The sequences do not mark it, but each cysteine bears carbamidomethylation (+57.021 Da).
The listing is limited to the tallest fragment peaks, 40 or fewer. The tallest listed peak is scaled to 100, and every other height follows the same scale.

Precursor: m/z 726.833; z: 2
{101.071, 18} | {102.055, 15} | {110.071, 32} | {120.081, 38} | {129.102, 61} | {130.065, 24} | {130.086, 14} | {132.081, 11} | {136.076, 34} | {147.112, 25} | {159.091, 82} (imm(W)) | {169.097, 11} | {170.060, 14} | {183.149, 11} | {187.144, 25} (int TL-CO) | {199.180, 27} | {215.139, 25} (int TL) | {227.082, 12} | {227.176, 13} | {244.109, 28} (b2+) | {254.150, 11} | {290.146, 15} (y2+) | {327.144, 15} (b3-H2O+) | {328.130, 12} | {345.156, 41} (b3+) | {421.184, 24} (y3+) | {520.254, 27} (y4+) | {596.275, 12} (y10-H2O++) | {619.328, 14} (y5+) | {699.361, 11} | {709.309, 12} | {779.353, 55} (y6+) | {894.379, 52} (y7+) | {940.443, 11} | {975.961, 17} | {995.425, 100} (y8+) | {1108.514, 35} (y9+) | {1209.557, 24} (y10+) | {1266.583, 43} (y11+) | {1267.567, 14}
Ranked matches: {"WGTLTDCVVMRD": "99%"}
Molecular formula: C61H97N17O20S2 | Calculated monoisotopic mass: 1451.6537 Da | Explained intensity: 58% | Cleavages seen: 10 of 11 | Order not fixed by the main ion series: R11-D12

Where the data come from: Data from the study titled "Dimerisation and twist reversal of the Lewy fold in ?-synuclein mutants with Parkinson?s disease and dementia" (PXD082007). The sample material stems from Homo sapiens. Sample details: material: brain; extract: sarkosyl-insoluble fraction; method: label-free LC-MS/MS, Q Exactive Plus. Digested with trypsin. Peptides were fragmented with HCD.